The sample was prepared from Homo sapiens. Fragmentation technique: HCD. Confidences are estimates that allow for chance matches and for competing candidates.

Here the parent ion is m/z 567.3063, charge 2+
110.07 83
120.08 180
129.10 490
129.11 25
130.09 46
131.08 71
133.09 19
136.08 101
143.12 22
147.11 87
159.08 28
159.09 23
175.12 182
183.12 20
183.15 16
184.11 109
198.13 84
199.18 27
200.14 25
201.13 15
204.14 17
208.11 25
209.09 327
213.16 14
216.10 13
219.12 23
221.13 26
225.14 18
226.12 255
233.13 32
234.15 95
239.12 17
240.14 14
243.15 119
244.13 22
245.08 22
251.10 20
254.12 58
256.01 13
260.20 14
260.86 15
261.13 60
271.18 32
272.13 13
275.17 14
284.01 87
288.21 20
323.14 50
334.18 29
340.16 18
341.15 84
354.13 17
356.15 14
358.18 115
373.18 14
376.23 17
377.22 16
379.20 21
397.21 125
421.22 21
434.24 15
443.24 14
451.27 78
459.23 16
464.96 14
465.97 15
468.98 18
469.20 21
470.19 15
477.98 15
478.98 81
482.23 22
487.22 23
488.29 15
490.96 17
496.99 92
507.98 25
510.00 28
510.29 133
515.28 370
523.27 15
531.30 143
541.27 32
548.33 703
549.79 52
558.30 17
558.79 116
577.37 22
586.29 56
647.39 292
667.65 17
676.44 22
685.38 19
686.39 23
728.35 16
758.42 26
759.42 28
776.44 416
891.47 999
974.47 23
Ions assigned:
136.08,immonium Y
175.12,y1
225.14,b2-H2O
226.12,b2-NH3
233.13,int. PY-CO
243.15,b2
244.13,int. KD
245.08,int. DE
261.13,int. PY
271.18,y2-NH3
288.21,y2
340.16,b3-H2O
341.15,b3-NH3
358.18,b3
434.24,y3-NH3
451.27,y3
459.23,a4
470.19,b4-NH3
487.22,b4
510.29,y8 2+
531.30,y4-NH3
548.33,y4
558.30,parent-H2O 2+
558.79,parent-NH3 2+
586.29,b5
647.39,y5
758.42,y6-H2O
759.42,y6-NH3
776.44,y6
891.47,y7
ID: NKDEVPYLR (99%)
PTMs: none
Calculated mass: 1132.5877 Da
Precursor mass error: +9.1 ppm
Source protein: Cytosol aminopeptidase (LAP3, P28838)
Location: 488-496
Species: Homo sapiens